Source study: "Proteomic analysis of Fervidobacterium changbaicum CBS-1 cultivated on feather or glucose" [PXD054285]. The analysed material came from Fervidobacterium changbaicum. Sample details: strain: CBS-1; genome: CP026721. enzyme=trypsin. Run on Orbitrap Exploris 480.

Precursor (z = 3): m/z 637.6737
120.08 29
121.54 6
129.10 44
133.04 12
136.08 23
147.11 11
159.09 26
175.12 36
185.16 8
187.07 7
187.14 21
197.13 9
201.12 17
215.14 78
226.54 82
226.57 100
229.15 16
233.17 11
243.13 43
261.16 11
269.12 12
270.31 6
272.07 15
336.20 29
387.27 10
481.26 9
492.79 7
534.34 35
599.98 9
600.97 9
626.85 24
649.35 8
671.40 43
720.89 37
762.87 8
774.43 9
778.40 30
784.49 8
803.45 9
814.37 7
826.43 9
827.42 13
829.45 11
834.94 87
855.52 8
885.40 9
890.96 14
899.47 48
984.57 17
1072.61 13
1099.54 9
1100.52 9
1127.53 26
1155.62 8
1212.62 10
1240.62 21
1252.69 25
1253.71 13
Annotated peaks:
175.12	y1
387.27	y3
534.34	y4
671.40	y5
336.20	y5^2
784.49	y6
855.52	y7
720.89	y12^2
778.40	y13^2
834.94	y14^2
899.47	y15^2
599.98	y15^3
243.13	b2
1127.53	b10
1240.62	b11
762.87	b13^2
826.43	y14-NH3^2
890.96	y15-NH3^2
215.14	a2
1099.54	a10
1212.62	a11
233.17	int. FL-CO
261.16	int. FL
120.08	imm(F)
Best match: LELDGRDEQAIHFLVR 99%
Formula: C84H135N25O26 | Calculated monoisotopic mass: 1910.0010 Da | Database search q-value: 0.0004 | From protein: cysteine-S-conjugate beta-lyase (CBS1_09430, A0AAE5XCT8) | Position in protein: 417-432 | Organism: Fervidobacterium changbaicum | Measured neutral mass: 1909.999 Da | Stretches of unproven order: G5-Q9, L14-V15